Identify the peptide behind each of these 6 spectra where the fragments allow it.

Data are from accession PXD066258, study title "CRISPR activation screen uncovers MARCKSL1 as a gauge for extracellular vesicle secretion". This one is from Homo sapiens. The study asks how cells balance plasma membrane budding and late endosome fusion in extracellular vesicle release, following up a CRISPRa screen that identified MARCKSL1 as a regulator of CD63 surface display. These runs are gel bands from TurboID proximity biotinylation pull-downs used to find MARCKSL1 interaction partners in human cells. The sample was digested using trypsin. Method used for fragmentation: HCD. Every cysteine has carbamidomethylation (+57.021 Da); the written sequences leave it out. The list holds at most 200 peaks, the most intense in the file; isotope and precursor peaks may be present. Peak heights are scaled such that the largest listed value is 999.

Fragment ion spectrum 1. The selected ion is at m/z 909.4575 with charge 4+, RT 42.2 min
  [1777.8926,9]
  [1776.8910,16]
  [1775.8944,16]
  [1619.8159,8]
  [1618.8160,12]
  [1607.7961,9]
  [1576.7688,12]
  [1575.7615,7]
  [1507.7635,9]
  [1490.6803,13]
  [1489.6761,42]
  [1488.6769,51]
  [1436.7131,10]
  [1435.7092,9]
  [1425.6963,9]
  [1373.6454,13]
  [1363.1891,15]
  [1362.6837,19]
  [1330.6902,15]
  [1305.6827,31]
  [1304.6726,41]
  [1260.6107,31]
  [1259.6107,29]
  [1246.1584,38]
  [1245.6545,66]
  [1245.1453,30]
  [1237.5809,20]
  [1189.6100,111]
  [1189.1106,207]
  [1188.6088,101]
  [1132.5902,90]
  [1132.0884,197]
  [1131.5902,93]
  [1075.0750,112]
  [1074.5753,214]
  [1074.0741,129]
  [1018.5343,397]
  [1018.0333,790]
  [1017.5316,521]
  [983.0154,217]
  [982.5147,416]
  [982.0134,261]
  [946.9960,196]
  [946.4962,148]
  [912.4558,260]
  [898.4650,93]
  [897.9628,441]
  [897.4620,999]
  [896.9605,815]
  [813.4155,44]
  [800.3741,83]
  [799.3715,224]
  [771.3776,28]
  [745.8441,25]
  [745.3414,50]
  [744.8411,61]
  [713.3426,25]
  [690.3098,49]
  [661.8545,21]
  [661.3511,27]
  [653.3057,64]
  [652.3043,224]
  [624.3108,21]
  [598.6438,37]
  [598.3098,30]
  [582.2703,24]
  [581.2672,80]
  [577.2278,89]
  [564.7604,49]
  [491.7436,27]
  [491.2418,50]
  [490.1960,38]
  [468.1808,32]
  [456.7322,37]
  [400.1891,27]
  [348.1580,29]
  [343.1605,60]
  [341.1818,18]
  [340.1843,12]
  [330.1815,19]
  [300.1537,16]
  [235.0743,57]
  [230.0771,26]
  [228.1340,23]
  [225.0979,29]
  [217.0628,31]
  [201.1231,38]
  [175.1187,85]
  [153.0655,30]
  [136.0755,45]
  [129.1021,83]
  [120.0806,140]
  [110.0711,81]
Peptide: HSQDLAFLSM[Oxidation]LNDIAAVPATAMPFRGYAVLGGER
Match confidence: fairly high, 90%
What each peak is:
y1	175.1187
y12++	661.3511
y17++	896.9605
y17+++	598.3098
y18++	946.4962
y19++	982.0134
y20++	1017.5316
y21++	1074.0741
y22++	1131.5902
y23++	1188.6088
y24++	1245.1453
b2	225.0979
b4	468.1808
b5	581.2672
b6	652.3043
b7	799.3715
b7++	400.1891
b8	912.4558
b8++	456.7322
b11	1259.6107
b12	1373.6454
b13	1488.6769
b13++	744.8411
y12-NH3	1304.6726
y13-NH3	1435.7092
y15-NH3	1607.7961
y17-NH3	1775.8944
b9-H2O++	491.2418
b10-H2O++	564.7604
a6	624.3108
a7	771.3776
internal LS	201.1231
internal SM[Oxidation]-H2O	217.0628
internal LN	228.1340
internal ND	230.0771
internal SM[Oxidation]	235.0743
internal DLA	300.1537
internal PATA	341.1818
internal LND	343.1605
internal LSM[Oxidation]	348.1580
internal M[Oxidation]LND	490.1960
Imm-H	110.0711
Imm-F	120.0806
Imm-Y	136.0755
b9-H2O++ isotope	491.7436
b5 isotope	582.2703
y17+++ isotope	598.6438
b6 isotope	653.3057
y12++ isotope	661.8545
b13++ isotope	745.3414
b13++ 2nd isotope	745.8441
b7 isotope	800.3741
y17++ isotope	897.4620
y17++ 2nd isotope	897.9628
y17++ 3rd isotope	898.4650
y18++ isotope	946.9960
y19++ isotope	982.5147
y19++ 2nd isotope	983.0154
y20++ isotope	1018.0333
y20++ 2nd isotope	1018.5343
y21++ isotope	1074.5753
y21++ 2nd isotope	1075.0750
y22++ isotope	1132.0884
y22++ 2nd isotope	1132.5902
y23++ isotope	1189.1106
y23++ 2nd isotope	1189.6100
y24++ isotope	1245.6545
y24++ 2nd isotope	1246.1584
b11 isotope	1260.6107
y12-NH3 isotope	1305.6827
y13-NH3 isotope	1436.7131
b13 isotope	1489.6761
b13 2nd isotope	1490.6803
y17-NH3 isotope	1776.8910
y17-NH3 2nd isotope	1777.8926

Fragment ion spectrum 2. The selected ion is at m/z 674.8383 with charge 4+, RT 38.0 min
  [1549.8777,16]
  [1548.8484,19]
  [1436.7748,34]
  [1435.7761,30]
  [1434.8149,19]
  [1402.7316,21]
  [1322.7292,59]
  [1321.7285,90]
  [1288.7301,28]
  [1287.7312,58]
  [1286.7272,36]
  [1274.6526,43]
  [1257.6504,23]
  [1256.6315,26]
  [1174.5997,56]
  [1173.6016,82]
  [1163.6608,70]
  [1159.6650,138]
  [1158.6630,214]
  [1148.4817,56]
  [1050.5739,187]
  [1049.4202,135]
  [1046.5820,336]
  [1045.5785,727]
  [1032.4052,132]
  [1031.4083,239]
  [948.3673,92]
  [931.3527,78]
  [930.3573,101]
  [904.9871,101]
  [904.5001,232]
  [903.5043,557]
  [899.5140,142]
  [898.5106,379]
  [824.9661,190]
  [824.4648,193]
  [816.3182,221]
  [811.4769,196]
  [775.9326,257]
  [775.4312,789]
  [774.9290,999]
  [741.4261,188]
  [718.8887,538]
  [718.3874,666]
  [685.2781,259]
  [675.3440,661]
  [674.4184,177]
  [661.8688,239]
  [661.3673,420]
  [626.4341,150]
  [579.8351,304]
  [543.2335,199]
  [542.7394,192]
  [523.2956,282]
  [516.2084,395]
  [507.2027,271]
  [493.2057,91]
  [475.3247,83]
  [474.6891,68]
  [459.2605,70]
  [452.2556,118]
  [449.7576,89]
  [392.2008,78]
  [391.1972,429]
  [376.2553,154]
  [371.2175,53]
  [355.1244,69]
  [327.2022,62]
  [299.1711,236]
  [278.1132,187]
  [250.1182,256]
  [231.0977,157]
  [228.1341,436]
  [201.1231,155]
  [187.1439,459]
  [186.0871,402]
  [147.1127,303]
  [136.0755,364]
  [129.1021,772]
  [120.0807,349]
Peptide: EENKSDMNTVLNYIFSHAQVTKK
Match confidence: high, 99%
What each peak is:
y1	147.1127
y3	376.2553
y4	475.3247
y7	811.4769
y8	898.5106
y8++	449.7576
y9	1045.5785
y9++	523.2956
y10	1158.6630
y10++	579.8351
y11	1321.7285
y11++	661.3673
y12	1435.7761
y12++	718.3874
y13	1548.8484
y13++	774.9290
y14++	824.4648
b8	948.3673
b8++	474.6891
b9	1049.4202
b10	1148.4817
y1-H2O	129.1021
b3-H2O	355.1244
b6-H2O	685.2781
b7-H2O	816.3182
b8-H2O	930.3573
b9-H2O	1031.4083
b9-H2O++	516.2084
a2	231.0977
internal TV	201.1231
internal LN	228.1341
internal NY-CO	250.1182
internal NY	278.1132
internal AQV	299.1711
internal VLN	327.2022
internal LNY	391.1972
Imm-F	120.0807
Imm-Y	136.0755
internal LNY isotope	392.2008
y11++ isotope	661.8688
y12++ isotope	718.8887
y13++ isotope	775.4312
y13++ 2nd isotope	775.9326
y14++ isotope	824.9661
y8 isotope	899.5140
b8-H2O isotope	931.3527
b9-H2O isotope	1032.4052
y9 isotope	1046.5820
y10 isotope	1159.6650
y11 isotope	1322.7292
y12 isotope	1436.7748

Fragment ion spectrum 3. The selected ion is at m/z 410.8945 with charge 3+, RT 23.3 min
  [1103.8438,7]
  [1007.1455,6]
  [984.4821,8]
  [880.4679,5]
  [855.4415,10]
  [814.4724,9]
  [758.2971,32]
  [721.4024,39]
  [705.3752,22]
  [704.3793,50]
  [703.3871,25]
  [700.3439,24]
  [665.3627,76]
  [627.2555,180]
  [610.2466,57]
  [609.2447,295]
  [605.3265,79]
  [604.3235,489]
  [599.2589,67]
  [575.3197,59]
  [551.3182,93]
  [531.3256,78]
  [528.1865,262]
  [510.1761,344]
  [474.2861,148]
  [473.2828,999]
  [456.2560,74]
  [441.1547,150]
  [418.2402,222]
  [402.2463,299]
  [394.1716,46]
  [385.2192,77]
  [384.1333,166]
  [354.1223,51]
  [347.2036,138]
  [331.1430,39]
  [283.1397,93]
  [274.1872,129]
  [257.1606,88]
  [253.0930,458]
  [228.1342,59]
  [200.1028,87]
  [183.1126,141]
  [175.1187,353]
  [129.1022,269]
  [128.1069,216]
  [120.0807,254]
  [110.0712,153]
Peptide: EKLEAELATAR
Match confidence: medium, 75%
What each peak is:
y1	175.1187
y3	347.2036
y4	418.2402
y5	531.3256
y10++	551.3182
b6	700.3439
y5-H2O++	257.1606

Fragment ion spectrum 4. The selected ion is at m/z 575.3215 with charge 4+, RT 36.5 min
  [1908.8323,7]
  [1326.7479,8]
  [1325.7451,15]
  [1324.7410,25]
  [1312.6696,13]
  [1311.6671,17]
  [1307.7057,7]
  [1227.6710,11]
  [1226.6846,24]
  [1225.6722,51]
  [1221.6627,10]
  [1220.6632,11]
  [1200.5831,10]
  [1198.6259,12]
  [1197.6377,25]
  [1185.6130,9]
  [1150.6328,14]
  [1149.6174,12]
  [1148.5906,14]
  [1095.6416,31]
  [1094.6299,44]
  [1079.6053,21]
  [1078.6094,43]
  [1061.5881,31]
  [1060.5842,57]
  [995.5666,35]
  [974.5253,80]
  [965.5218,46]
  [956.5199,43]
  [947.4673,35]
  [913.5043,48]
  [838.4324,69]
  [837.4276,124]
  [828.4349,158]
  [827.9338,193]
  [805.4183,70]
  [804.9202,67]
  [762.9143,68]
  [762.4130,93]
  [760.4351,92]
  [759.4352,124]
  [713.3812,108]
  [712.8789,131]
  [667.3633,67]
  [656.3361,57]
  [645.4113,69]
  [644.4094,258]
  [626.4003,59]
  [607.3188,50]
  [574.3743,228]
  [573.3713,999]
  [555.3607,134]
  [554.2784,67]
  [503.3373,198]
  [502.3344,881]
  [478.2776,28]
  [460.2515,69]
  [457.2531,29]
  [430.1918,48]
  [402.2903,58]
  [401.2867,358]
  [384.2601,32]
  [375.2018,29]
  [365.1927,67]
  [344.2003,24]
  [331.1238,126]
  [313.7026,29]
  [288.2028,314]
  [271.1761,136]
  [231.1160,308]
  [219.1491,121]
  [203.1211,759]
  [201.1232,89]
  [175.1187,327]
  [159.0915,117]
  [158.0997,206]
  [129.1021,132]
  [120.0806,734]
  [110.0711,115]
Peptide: MVINHLEKLFVTNDAATILR
Match confidence: high, 99%
What each peak is:
y1	175.1187
y2	288.2028
y3	401.2867
y4	502.3344
y5	573.3713
y6	644.4094
y7	759.4352
y9	974.5253
y11	1220.6632
b2	231.1160
b3	344.2003
b7	837.4276
b8	965.5218
b9	1078.6094
b10	1225.6722
b11	1324.7410
b14++	827.9338
y2-NH3	271.1761
y3-NH3	384.2601
y5-H2O	555.3607
y6-H2O	626.4003
y6-H2O++	313.7026
y9-H2O	956.5199
b11-NH3	1307.7057
a2	203.1211
internal VT	201.1232
internal TND	331.1238
internal INH	365.1927
internal VTND	430.1918
internal INHL	478.2776
Imm-H	110.0711
Imm-F	120.0806
y3 isotope	402.2903
y4 isotope	503.3373
y5 isotope	574.3743
y6 isotope	645.4113
y7 isotope	760.4351
b14++ isotope	828.4349
b7 isotope	838.4324
b9 isotope	1079.6053
y11 isotope	1221.6627
b10 isotope	1226.6846
b11 isotope	1325.7451
b11 2nd isotope	1326.7479

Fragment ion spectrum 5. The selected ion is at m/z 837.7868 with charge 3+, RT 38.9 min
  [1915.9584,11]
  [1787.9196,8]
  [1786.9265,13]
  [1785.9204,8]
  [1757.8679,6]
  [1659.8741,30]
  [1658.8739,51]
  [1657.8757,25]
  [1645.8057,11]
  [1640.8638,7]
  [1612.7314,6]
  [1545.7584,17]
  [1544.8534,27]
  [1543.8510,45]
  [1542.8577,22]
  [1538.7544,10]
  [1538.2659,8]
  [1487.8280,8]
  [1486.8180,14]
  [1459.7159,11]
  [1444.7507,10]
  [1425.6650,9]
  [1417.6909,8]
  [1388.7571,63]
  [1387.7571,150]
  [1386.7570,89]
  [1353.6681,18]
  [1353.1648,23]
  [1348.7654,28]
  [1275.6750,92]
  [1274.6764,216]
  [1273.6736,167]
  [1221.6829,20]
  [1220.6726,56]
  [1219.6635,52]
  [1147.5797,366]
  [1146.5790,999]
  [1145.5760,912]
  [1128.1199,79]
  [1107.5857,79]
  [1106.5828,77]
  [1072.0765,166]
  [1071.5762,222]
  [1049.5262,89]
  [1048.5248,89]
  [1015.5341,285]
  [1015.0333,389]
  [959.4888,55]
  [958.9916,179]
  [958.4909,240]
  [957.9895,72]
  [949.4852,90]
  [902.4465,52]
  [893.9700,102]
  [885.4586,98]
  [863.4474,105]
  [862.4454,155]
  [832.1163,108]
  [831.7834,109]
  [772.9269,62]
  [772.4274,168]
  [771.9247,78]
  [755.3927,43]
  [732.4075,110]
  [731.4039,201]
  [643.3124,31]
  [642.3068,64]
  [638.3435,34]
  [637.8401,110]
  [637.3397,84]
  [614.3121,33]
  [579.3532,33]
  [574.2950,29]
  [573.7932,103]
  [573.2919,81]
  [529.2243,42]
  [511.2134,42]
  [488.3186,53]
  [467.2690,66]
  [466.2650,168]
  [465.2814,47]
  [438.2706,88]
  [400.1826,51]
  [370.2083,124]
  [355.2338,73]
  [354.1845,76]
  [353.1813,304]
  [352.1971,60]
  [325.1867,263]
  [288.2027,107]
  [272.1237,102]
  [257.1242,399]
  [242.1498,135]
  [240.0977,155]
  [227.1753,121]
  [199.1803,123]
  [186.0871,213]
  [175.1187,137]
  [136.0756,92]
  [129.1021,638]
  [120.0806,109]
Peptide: not identified

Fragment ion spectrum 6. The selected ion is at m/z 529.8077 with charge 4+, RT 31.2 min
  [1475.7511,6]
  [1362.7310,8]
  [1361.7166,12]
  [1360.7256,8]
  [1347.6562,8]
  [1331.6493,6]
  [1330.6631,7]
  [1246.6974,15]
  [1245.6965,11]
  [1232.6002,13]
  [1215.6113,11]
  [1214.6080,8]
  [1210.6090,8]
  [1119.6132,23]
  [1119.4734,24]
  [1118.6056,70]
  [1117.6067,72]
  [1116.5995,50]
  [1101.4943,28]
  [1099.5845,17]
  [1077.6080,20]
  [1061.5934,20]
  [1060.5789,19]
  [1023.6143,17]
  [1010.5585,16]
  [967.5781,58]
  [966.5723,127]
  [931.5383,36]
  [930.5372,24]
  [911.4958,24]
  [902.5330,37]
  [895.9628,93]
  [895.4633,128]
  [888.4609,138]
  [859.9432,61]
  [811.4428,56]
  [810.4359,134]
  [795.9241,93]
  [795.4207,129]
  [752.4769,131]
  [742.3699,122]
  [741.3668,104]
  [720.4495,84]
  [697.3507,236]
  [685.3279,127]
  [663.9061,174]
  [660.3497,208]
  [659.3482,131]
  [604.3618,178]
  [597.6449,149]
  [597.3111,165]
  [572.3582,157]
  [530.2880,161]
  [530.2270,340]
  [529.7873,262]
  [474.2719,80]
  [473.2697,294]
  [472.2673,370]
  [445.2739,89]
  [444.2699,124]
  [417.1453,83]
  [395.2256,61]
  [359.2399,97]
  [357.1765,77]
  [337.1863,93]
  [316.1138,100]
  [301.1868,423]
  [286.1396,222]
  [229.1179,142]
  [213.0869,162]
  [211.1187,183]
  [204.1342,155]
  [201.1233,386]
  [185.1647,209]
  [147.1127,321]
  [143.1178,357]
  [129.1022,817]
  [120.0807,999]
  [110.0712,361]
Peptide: DLKPENIVLQDVGGKIIHK
Match confidence: fairly high, 90%
What each peak is:
y1	147.1127
y7	752.4769
y9	966.5723
y11++	604.3618
b2	229.1179
b6	697.3507
b7	810.4359
y1-H2O	129.1022
y10-NH3	1077.6080
a2	201.1233
internal ENI	357.1765
Imm-H	110.0712
b7 isotope	811.4428
y9 isotope	967.5781